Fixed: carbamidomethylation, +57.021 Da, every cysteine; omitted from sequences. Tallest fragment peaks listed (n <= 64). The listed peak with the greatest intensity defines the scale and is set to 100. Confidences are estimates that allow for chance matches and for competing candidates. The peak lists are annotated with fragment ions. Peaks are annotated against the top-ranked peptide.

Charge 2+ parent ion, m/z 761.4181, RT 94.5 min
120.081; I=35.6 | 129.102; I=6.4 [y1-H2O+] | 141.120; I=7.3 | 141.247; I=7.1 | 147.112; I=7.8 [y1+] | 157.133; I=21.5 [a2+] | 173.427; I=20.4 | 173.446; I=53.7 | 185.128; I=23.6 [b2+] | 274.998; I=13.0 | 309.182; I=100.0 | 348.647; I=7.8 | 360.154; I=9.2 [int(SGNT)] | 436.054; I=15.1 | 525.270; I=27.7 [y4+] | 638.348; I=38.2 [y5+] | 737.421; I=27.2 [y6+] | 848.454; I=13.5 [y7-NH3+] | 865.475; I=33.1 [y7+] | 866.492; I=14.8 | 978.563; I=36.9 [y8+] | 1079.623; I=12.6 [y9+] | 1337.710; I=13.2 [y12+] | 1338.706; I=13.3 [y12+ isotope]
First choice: LASGNTLQVLNTYK [firm, 99%]
Modifications: none
Formula: C67H112N18O22
Calculated mass: 1520.8199 Da
Mass error: +1.2 ppm
Bond coverage: 8 of 13
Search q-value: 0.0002
Taxon: Mus musculus
Precursor neutral mass: 1520.822 Da
Residues whose order the peaks leave open: L1-A2, S3-N5, N11-Y13

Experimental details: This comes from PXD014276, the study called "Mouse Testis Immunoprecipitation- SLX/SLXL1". The sample originates from Mus musculus. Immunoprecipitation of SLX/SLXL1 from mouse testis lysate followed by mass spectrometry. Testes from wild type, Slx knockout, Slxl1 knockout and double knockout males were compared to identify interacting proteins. Sample details: material: testis lysate; treatment: SLX/SLXL1 antibody immunoprecipitation. Protease: trypsin. How were the ions fragmented? By HCD.